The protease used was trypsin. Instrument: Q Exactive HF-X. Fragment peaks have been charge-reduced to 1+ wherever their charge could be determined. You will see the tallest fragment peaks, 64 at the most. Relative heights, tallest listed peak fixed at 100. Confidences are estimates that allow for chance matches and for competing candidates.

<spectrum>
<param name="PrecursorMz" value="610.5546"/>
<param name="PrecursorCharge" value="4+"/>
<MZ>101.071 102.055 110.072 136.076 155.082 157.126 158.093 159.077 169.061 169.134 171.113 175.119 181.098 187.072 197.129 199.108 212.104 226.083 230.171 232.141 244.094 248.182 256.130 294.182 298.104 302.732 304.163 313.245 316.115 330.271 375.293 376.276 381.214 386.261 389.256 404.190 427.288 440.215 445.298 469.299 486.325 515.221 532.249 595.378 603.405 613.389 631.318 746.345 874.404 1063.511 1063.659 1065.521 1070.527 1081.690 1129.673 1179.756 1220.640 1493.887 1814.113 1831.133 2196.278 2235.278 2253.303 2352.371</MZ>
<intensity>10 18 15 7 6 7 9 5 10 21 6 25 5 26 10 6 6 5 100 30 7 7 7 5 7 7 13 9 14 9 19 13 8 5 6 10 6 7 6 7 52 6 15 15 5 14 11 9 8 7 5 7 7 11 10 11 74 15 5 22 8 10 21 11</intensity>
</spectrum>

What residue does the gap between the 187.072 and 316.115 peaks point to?
That is a gap of 129.043, so it matches glutamate (E) (residue mass 129.043).

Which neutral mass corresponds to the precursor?
Applying (m/z − 1.00728) × 4 yields 2438.189 Da.

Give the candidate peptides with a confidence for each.
[+42.0106]-SGEENPASK[+229.1629]PTPVQDVQGDGR (0.99)

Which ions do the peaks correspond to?
imm Q at 101.071 | a1 at 102.055 | y1-17 at 158.093 | a2 at 159.077 | b2-18 at 169.061 | y1 at 175.119 | b2 at 187.072 | cleaved tag at 230.171 | y2 at 232.141 | int. PAS at 256.130 | b3-18 at 298.104 | b3 at 316.115 | y4 at 404.190 | int. PVQD at 440.215 | y5-17 at 515.221 | y5 at 532.249 | int. PASK[+229.1629] at 613.389 | y6 at 631.318 | y7 at 746.345 | y8 at 874.404 | y10 at 1070.527

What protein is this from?
Platelet-activating factor acetylhydrolase IB subunit alpha1 (PAFAH1B3, Q15102), residues 2 to 22.

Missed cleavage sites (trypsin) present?
No site was missed.

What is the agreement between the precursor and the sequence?
The expected m/z is 610.5542, making the error +0.7 ppm.

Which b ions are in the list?
b2 and b3.